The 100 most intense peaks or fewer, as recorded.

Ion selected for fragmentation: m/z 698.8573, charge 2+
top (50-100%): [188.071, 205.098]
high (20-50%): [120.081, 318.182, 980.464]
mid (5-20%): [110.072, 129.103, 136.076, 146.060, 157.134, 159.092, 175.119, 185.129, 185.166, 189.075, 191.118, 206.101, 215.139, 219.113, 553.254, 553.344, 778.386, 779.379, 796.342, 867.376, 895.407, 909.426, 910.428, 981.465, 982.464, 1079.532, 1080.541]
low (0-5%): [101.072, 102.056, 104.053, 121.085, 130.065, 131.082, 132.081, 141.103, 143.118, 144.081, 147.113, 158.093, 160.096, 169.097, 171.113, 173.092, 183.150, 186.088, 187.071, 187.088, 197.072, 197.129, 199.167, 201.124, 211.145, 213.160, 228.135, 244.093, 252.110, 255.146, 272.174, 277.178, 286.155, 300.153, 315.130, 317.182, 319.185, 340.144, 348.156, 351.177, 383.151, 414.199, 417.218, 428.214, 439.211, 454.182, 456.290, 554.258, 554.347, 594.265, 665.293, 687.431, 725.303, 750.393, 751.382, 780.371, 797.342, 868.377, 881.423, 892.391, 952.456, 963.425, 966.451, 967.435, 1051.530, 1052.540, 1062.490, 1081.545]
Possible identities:
1. IADQVNHMAVLW (99%)
Calculated mass: 1395.6969 Da; Precursor error: +2.2 ppm; Protein match: ATP synthase epsilon chain (atpC, A0A0K2G708); Position in protein: 55-66; Taxon: Nitrospira moscoviensis; Specificity: one end was not made by the enzyme
Annotated peaks:
imm Q: 101.072
imm M: 104.053
imm H: 110.072
a2+: 157.134
imm W: 159.092
imm W iso1: 160.096
b2+: 185.129
y1-H2O+: 187.088
y1+: 205.098
y1+ iso1: 206.101
b3+: 300.153
internal-ADQ: 315.130
y2+: 318.182
y2+ iso1: 319.185
internal-HMA: 340.144
internal-VNH: 351.177
internal-NHM: 383.151
internal-ADQV: 414.199
b4+: 428.214
internal-HMAV: 439.211
a7+: 750.393
b7+: 778.386
b8-NH3+: 892.391
b8+: 909.426
b8+ iso1: 910.428
b9+: 980.464
b9+ iso1: 981.465
b9+ iso2: 982.464
a10+: 1051.530
a10+ iso1: 1052.540
b10+: 1079.532
b10+ iso1: 1080.541
b10+ iso2: 1081.545

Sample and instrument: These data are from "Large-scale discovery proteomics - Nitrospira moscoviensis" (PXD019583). Species: Nitrospira moscoviensis. Sample details: strain: M-1; genome: NZ_CP011801.1; material: cells; medium: NOB mineral salts medium with nitrite; setting: membrane bioreactor, steady state; extract: membrane protein fraction (DDM solubilised). Proteins were digested with trypsin. Spectra from Q Exactive.